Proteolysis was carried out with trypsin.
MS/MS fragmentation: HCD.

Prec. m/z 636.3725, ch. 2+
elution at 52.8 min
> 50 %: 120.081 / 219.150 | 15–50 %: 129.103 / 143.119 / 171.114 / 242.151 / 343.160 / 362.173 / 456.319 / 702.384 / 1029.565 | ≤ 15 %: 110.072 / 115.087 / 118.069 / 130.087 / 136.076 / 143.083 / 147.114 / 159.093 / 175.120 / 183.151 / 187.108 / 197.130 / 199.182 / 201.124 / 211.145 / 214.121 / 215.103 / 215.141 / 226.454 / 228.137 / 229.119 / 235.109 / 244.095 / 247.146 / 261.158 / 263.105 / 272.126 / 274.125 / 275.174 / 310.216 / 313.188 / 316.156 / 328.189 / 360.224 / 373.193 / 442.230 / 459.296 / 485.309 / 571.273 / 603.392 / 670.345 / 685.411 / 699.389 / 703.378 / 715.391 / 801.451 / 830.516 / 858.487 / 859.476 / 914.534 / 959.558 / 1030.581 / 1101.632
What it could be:
- AVAAEGGIFPLVK 0.99
PTMs: none | Formula: C60H98N14O16 | Intensity explained: 41% | Bond coverage: 7 of 12 | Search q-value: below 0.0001 | Measured neutral mass: 1270.730 Da | Stretches of unproven order: A1-V2, G6-I8, P10-V12
Fragment annotation:
120.081 → imm F
129.103 → y1-H2O
130.087 → y1-NH3
143.119 → a2
147.114 → y1
171.114 → b2
228.137 → internal GGI
242.151 → b3
244.095 → internal EGG
272.126 → internal AAE
310.216 → internal PLV
313.188 → b4
442.230 → b5
456.319 → y4
603.392 → y5
830.516 → y8
959.558 → y9
1030.581 → y10
1101.632 → y11